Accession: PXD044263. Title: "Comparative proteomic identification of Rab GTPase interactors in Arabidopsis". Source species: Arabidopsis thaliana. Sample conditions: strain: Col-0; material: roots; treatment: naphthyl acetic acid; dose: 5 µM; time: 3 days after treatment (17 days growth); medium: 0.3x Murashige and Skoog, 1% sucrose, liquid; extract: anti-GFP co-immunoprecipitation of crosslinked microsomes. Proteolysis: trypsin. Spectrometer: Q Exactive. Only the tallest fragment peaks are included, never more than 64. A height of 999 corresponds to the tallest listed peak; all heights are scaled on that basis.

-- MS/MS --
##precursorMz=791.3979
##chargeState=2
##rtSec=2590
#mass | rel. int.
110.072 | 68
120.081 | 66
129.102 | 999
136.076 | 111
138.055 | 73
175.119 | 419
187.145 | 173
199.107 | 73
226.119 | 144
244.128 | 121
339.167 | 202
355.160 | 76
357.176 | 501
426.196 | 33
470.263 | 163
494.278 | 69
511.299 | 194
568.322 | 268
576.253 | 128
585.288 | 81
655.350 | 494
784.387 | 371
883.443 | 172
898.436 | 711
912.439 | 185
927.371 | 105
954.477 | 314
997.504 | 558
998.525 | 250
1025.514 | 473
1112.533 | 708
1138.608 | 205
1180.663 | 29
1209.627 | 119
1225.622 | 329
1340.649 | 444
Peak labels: 175.119 [y1 +R], 511.299 [y5], 568.322 [y6 +G], 655.350 [y7 +S], 784.387 [y8 +E], 898.436 [y9 +N], 997.504 [y10 +V], 1112.533 [y11 +D], 1225.622 [y12 +L], 1340.649 [y13 +D], 357.176 [b3 +[Acetyl]-AKD], 470.263 [b4 +L], 585.288 [b5 +D], 494.278 [y5-NH3], 339.167 [b3-H2O], 244.128 [int KD]
Best candidate: [Acetyl]-AKDLDVNESGPPAAR
How sure: almost certain
PTMs: acetylation on the N-terminus; Precursor mass error: +1.1 ppm; Share of listed intensity explained: 60%; Backbone bonds with an ion: 10 of 14; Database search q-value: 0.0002